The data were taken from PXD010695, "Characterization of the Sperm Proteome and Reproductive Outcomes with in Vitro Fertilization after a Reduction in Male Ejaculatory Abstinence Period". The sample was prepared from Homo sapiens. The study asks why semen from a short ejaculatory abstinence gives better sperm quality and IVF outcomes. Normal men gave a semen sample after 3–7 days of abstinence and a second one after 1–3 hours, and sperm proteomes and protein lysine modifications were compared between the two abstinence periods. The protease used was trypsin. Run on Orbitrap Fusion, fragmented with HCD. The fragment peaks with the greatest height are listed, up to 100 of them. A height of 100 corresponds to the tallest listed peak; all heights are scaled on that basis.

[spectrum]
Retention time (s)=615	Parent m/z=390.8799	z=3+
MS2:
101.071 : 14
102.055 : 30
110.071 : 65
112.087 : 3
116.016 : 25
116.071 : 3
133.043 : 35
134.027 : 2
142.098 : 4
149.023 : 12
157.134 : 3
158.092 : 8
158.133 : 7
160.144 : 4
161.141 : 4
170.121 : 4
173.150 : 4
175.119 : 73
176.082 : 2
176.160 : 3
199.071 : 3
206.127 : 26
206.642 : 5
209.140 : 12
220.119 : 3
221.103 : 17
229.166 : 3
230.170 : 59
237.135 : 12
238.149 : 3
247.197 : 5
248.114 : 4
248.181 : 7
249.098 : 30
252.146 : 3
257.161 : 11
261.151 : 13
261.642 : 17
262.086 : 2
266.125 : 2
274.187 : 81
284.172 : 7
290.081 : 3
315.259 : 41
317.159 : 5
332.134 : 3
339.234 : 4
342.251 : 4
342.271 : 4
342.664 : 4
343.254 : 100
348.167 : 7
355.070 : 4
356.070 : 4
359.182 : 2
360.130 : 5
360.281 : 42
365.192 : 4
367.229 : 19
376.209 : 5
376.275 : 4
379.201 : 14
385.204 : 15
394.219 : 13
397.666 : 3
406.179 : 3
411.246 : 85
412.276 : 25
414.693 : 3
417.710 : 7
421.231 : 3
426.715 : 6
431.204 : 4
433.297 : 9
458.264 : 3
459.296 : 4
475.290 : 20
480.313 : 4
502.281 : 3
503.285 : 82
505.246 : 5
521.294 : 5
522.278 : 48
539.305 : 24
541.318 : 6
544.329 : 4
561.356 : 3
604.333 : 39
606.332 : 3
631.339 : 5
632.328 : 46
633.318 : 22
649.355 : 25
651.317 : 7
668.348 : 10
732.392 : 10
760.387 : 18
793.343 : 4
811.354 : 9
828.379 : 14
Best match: [TMT6plex]-IC[Carbamidomethyl]EQHVR
Certainty: secure, 99%
Chemical formula: C46[13C]4H84N15[15N]O14S
Error: +0.0 ppm
Share of listed intensity explained: 70%
Bond coverage: 6 of 6
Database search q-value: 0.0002
Taxon: Homo sapiens
Measured neutral mass: 1169.618 Da
Residues the ladder does not order: none
Fragment ions:
101.071 → immonium Q
102.055 → immonium E
110.071 → immonium H
112.087 → immonium R-NH3
133.043 → immonium C(cam)
158.092 → y1-NH3
175.119 → y1
206.127 → y3^2+
209.140 → int. HV-CO
230.170 → intact tag
237.135 → int. HV
257.161 → y2-NH3
261.642 → y4-NH3^2+
262.086 → int. C[Carbamidomethyl]E-CO
266.125 → int. QH
274.187 → y2
290.081 → int. C[Carbamidomethyl]E
315.259 → a1
343.254 → b1
365.192 → int. QHV
385.204 → p-NH3^3+
394.219 → y3-NH3
406.179 → y6-NH3^2+
411.246 → y3
414.693 → y6^2+
475.290 → a2
503.285 → b2
521.294 → y4-H2O
522.278 → y4-NH3
539.305 → y4
604.333 → a3
632.328 → b3
651.317 → y5-NH3
668.348 → y5
732.392 → a4
760.387 → b4
811.354 → y6-NH3
828.379 → y6